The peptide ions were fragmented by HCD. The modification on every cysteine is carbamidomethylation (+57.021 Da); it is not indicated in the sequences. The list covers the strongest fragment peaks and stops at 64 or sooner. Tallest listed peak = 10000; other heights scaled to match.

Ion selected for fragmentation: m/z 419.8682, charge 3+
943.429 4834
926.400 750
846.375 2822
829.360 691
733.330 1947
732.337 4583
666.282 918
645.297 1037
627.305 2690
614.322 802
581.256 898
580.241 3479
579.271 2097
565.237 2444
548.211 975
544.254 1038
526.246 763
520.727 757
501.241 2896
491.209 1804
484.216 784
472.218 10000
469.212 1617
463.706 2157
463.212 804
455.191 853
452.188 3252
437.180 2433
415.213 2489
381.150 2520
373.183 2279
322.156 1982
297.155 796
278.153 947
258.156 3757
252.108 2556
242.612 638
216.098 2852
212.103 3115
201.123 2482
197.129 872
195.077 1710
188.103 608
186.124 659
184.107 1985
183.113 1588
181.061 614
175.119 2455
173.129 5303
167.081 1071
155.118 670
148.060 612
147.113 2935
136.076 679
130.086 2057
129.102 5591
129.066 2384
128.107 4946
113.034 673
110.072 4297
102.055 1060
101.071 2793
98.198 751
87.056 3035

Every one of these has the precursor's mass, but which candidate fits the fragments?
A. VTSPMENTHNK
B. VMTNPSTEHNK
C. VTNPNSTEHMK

Candidate C.

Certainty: 0.99
Peak labels: 472.22 = y8++ | 129.10 = y1-H2O | 173.13 = a2 | 943.43 = y8 | 732.34 = y6 | 110.07 = Imm-H | 87.06 = Imm-N | 147.11 = y1 | 846.38 = y7 | 415.21 = y3 | 201.12 = b2 | 463.71 = y8-NH3++ | 130.09 = y1-NH3 | 183.11 = b2-H2O | 102.06 = Imm-E | 544.25 = y4 | 645.30 = y5 | 278.15 = y2 | 666.28 = internal PNSTEH | 455.19 = internal STEH | 463.21 = y8-H2O++ | 297.16 = b3-H2O | 526.25 = y4-H2O | 520.73 = y9-NH3++ | 926.40 = y8-NH3